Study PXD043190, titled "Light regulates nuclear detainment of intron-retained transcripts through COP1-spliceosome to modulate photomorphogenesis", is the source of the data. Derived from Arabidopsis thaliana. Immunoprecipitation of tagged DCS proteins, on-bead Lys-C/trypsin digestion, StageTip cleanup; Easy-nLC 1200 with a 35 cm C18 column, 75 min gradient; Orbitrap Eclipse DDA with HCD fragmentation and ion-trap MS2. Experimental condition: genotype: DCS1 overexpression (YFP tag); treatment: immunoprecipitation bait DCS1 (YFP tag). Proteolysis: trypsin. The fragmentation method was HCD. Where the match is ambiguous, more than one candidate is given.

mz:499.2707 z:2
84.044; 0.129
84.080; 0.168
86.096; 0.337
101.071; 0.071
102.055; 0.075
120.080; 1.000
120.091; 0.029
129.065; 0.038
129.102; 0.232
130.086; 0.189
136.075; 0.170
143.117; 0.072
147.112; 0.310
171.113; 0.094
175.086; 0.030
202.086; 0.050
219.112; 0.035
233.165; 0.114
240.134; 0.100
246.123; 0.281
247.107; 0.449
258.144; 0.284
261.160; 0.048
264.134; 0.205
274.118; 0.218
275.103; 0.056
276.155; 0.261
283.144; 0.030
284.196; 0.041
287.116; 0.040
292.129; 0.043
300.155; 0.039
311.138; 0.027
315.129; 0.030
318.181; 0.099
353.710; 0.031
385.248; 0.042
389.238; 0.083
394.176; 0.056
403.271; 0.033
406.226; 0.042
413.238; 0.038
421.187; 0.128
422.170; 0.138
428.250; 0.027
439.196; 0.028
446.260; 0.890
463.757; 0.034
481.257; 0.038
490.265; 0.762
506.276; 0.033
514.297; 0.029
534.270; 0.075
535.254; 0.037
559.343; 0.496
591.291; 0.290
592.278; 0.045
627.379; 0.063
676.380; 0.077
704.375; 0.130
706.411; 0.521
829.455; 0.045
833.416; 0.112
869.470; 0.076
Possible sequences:
#1 QYFLGLEK 99%
Modifications: none
Chemical formula: C48H72N10O13
Mass error: -1.2 ppm
Explained intensity: 84%
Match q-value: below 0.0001
Protein match: Photosystem I chlorophyll a/b-binding protein 3-1, chloroplastic (LHCA3, Q9SY97)
Protein positions: 183-190
Peak annotations: 147.112 y1+ | 276.155 y2+ | 389.238 y3+ | 446.260 y4+ | 559.343 y5+ | 706.411 y6+ | 353.710 y6++ | 869.470 y7+ | 292.129 b2+ | 439.196 b3+ | 129.102 y1-H2O+ | 130.086 y1-NH3+ | 258.144 y2-H2O+ | 428.250 y4-H2O+ | 274.118 b2-H2O+ | 275.103 b2-NH3+ | 421.187 b3-H2O+ | 422.170 b3-NH3+ | 534.270 b4-H2O+ | 535.254 b4-NH3+ | 591.291 b5-H2O+ | 592.278 b5-NH3+ | 704.375 b6-H2O+ | 833.416 b7-H2O+ | 101.071 a1+ | 264.134 a2+ | 490.265 precursor-H2O++ | 143.117 int(LG-CO) | 171.113 int(LG) | 233.165 int(FL-CO) | 261.160 int(FL) | 283.144 int(YF-CO) | 284.196 int(LGL) | 300.155 int(GLE) | 311.138 int(YF) | 318.181 int(FLG) | 413.238 int(LGLE) | 84.044 immonium E-H2O | 84.080 immonium K-NH3 | 86.096 immonium L/I | 102.055 immonium E | 120.080 immonium F | 136.075 immonium Y